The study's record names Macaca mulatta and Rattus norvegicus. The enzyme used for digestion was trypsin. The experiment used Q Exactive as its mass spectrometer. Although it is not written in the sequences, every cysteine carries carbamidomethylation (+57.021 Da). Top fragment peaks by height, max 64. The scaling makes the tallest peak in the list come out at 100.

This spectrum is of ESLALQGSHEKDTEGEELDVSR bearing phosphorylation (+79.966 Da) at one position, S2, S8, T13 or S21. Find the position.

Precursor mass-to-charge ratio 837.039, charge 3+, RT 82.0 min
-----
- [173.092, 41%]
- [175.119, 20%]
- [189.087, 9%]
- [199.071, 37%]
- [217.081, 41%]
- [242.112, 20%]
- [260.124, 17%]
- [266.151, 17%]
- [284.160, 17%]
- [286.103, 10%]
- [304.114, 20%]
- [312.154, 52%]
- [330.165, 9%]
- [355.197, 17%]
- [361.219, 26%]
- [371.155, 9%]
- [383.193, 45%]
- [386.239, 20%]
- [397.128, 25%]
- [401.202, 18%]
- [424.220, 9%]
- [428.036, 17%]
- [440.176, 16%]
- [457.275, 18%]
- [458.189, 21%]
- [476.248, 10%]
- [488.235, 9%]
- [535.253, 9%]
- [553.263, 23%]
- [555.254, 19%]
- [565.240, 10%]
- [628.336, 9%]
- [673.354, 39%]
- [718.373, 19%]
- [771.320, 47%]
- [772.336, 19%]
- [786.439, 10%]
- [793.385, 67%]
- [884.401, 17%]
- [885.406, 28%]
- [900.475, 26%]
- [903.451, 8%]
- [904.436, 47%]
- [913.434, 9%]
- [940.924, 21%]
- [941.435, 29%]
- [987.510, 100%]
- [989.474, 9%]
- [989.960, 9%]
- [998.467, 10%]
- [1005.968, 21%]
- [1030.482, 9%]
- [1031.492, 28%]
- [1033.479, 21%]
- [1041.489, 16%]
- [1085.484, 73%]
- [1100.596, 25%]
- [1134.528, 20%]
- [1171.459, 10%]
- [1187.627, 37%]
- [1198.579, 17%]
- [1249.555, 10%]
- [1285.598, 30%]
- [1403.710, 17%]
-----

Putting the modification on S8 matches y10+ at 1134.528 and y11+ at 1249.555; putting it on T13 does not. Looking at b2+ at 217.081, b3+ at 330.165 and b4+ at 401.202, the match is with S8, not with S2. Agreement with y3+ at 361.219, y8+ at 904.436 and y9+ at 1033.479 is found for S8 but not for S21. Modification site S8, peptide ESLALQGS[Phospho]HEKDTEGEELDVSR.

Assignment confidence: 99%
Fragment ions:
| m/z | ion |
|---|---|
| 175.12 | y1+ |
| 189.09 | a2+ |
| 199.07 | b2-H2O+ |
| 217.08 | b2+ |
| 312.15 | b3-H2O+ |
| 330.17 | b3+ |
| 361.22 | y3+ |
| 383.19 | b4-H2O+ |
| 401.20 | b4+ |
| 476.25 | y4+ |
| 718.37 | y6+ |
| 885.41 | y16-H3PO4++ |
| 904.44 | y8+ |
| 1005.97 | y18-H3PO4++ |
| 1033.48 | y9+ |
| 1041.49 | y19-H3PO4++ |
| 1134.53 | y10+ |
| 1249.56 | y11+ |